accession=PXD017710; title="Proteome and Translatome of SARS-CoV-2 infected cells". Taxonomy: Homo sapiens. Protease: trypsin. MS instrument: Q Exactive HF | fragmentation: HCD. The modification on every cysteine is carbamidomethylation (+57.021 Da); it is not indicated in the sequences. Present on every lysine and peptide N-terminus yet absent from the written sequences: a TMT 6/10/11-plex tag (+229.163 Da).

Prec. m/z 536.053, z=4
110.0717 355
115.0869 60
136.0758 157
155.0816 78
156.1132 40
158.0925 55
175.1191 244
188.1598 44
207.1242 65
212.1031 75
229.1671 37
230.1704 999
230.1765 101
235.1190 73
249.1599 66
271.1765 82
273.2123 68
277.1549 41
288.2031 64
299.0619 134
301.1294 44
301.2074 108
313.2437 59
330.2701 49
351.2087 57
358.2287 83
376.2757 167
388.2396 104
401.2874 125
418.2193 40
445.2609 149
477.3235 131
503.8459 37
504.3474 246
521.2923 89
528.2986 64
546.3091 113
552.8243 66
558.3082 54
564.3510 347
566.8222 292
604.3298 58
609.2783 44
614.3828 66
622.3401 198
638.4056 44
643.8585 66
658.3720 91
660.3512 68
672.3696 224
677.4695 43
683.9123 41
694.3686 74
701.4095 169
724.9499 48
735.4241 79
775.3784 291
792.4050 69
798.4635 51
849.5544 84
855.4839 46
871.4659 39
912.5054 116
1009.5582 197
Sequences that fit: {"ASGTNDKPGGPHYILR": "confident"}
Source protein: Delta-1-pyrroline-5-carboxylate dehydrogenase, mitochondrial (ALDH4A1, P30038) | Residues whose order the peaks leave open: none
Fragment ions:
110.0717 355 H immonium
115.0869 60 unassigned
136.0758 157 Y immonium
155.0816 78 internal PG
156.1132 40 unassigned
158.0925 55 y1-NH3
175.1191 244 y1
188.1598 44 unassigned
207.1242 65 internal PH-CO
212.1031 75 internal PGG
229.1671 37 unassigned
230.1704 999 whole tag
230.1765 101 unassigned
235.1190 73 internal PH
249.1599 66 internal YI-CO
271.1765 82 y2-NH3
273.2123 68 a1
277.1549 41 internal YI
288.2031 64 y2
299.0619 134 unassigned
301.1294 44 internal HY
301.2074 108 b1
313.2437 59 unassigned
330.2701 49 unassigned
351.2087 57 y5++
358.2287 83 unassigned
376.2757 167 unassigned
388.2396 104 b2
401.2874 125 y3
418.2193 40 unassigned
445.2609 149 b3
477.3235 131 unassigned
503.8459 37 unassigned
504.3474 246 unassigned
521.2923 89 unassigned
528.2986 64 b4-H2O
546.3091 113 b4
552.8243 66 unassigned
558.3082 54 b7-NH3++
564.3510 347 y4
566.8222 292 b7++
604.3298 58 unassigned
609.2783 44 internal PGGPHY
614.3828 66 unassigned
622.3401 198 unassigned
638.4056 44 unassigned
643.8585 66 b9++
658.3720 91 unassigned
660.3512 68 b5
672.3696 224 b10++
677.4695 43 unassigned
683.9123 41 y10++
694.3686 74 unassigned
701.4095 169 y5
724.9499 48 unassigned
735.4241 79 unassigned
775.3784 291 b6
792.4050 69 unassigned
798.4635 51 y6
849.5544 84 unassigned
855.4839 46 y7
871.4659 39 unassigned
912.5054 116 y8
1009.5582 197 y9